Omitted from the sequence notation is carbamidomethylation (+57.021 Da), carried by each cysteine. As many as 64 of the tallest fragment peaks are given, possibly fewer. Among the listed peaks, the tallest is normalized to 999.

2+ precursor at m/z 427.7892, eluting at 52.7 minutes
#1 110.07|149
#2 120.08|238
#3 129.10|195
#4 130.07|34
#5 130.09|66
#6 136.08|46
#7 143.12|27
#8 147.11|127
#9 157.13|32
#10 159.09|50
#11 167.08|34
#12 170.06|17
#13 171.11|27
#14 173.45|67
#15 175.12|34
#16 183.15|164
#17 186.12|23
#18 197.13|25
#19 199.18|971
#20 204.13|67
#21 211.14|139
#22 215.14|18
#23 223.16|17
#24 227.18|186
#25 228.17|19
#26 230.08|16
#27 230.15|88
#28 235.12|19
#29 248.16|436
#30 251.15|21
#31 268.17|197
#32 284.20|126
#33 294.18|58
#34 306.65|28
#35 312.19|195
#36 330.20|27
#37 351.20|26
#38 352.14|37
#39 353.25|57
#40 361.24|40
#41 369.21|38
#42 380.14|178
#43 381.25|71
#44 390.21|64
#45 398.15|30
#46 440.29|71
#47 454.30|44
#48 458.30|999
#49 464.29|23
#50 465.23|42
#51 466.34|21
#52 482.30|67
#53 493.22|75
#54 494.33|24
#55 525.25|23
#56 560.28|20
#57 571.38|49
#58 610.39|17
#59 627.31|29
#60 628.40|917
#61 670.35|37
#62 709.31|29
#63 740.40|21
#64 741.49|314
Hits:
#1 LLGLPITK | 0.99
Molecular formula: C41H75N9O10; Calculated mass: 853.5637 Da; Precursor error: +0.2 ppm; Share of listed intensity explained: 76%; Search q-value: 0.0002; Species: Sulfurospirillum multivorans; Observed mass: 853.564 Da
Fragment assignments:
#1 110.07|149 [n/a]
#2 120.08|238 [n/a]
#3 129.10|195 [y1-H2O+]
#4 130.07|34 [n/a]
#5 130.09|66 [y1-NH3+]
#6 136.08|46 [n/a]
#7 143.12|27 [int(LG-CO)]
#8 147.11|127 [y1+]
#9 157.13|32 [n/a]
#10 159.09|50 [n/a]
#11 167.08|34 [n/a]
#12 170.06|17 [n/a]
#13 171.11|27 [int(LG)]
#14 173.45|67 [n/a]
#15 175.12|34 [n/a]
#16 183.15|164 [int(LP-CO)]
#17 186.12|23 [n/a]
#18 197.13|25 [int(IT-H2O)]
#19 199.18|971 [a2+]
#20 204.13|67 [n/a]
#21 211.14|139 [int(LP)]
#22 215.14|18 [int(IT)]
#23 223.16|17 [n/a]
#24 227.18|186 [b2+]
#25 228.17|19 [n/a]
#26 230.08|16 [n/a]
#27 230.15|88 [y2-H2O+]
#28 235.12|19 [n/a]
#29 248.16|436 [y2+]
#30 251.15|21 [n/a]
#31 268.17|197 [int(GLP)]
#32 284.20|126 [b3+]
#33 294.18|58 [int(PIT-H2O)]
#34 306.65|28 [n/a]
#35 312.19|195 [int(PIT)]
#36 330.20|27 [n/a]
#37 351.20|26 [n/a]
#38 352.14|37 [n/a]
#39 353.25|57 [n/a]
#40 361.24|40 [y3+]
#41 369.21|38 [n/a]
#42 380.14|178 [n/a]
#43 381.25|71 [int(LGLP)]
#44 390.21|64 [n/a]
#45 398.15|30 [n/a]
#46 440.29|71 [y4-H2O+]
#47 454.30|44 [n/a]
#48 458.30|999 [y4+]
#49 464.29|23 [n/a]
#50 465.23|42 [n/a]
#51 466.34|21 [a5+]
#52 482.30|67 [n/a]
#53 493.22|75 [n/a]
#54 494.33|24 [b5+]
#55 525.25|23 [n/a]
#56 560.28|20 [n/a]
#57 571.38|49 [y5+]
#58 610.39|17 [y6-H2O+]
#59 627.31|29 [n/a]
#60 628.40|917 [y6+]
#61 670.35|37 [n/a]
#62 709.31|29 [n/a]
#63 740.40|21 [n/a]
#64 741.49|314 [y7+]

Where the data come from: The study covers Sulfurospirillum multivorans and Sulfurospirillum cavolei NBRC 109482. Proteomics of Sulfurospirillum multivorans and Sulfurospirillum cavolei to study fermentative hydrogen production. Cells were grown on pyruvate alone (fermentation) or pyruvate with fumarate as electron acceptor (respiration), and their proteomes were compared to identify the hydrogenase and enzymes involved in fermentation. Sample details: material: cells; extract: crude extract, short SDS gel cleanup. enzyme=trypsin. Instrument: Orbitrap Fusion; fragmentation: HCD.